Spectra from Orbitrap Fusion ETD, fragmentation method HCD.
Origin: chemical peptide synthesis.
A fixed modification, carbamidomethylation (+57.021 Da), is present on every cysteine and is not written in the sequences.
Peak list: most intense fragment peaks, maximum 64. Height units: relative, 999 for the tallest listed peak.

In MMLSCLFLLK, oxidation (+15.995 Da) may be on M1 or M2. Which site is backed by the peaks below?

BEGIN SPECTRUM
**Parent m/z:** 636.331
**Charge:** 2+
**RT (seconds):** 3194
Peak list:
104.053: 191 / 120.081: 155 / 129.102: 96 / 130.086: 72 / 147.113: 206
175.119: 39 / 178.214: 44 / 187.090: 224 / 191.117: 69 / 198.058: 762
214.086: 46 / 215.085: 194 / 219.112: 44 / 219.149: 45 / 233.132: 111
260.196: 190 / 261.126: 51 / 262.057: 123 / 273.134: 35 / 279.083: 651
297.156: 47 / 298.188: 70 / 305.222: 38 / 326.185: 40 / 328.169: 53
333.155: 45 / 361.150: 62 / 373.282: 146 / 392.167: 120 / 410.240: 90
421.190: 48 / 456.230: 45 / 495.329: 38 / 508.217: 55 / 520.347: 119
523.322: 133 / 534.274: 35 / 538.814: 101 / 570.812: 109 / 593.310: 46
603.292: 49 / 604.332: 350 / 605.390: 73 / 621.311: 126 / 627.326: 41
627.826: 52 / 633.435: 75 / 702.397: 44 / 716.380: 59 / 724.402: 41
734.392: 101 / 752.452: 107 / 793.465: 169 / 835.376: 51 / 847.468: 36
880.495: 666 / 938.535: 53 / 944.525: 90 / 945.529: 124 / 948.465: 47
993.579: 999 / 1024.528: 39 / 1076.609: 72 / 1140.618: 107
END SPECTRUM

Looking at y9++ at 570.812 and y9 at 1140.618, the match is with M2, not with M1. The site of modification is M2; the peptide is MM[+15.9949]LSCLFLLK.

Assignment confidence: confident
Ions assigned: y8 at 993.579 | y7 at 880.495 | b2 at 279.083 | p-CH4SO++ at 604.332 | y1 at 147.113 | b2-CH4SO at 215.085 | immonium M at 104.053 | y2 at 260.196 | y6 at 793.465 | immonium F at 120.081 | y3 at 373.282 | b3 at 392.167 | y4 at 520.347 | internal M[+15.9949]L-CO at 233.132 | y9++ at 570.812 | y9 at 1140.618 | y9-CH4SO++ at 538.814 | y1-H2O at 129.102 | y5 at 633.435 | y1-NH3 at 130.086 | y9-CH4SO at 1076.609 | internal LSC at 361.150 | internal SCLF at 508.217 | b3-CH4SO at 328.169 | p-NH3++ at 627.826 | internal M[+15.9949]L at 261.126 | b7-CH4SO at 835.376 | internal CLF at 421.190 | b8-CH4SO at 948.465 | p-H2O++ at 627.326 | internal CLFL at 534.274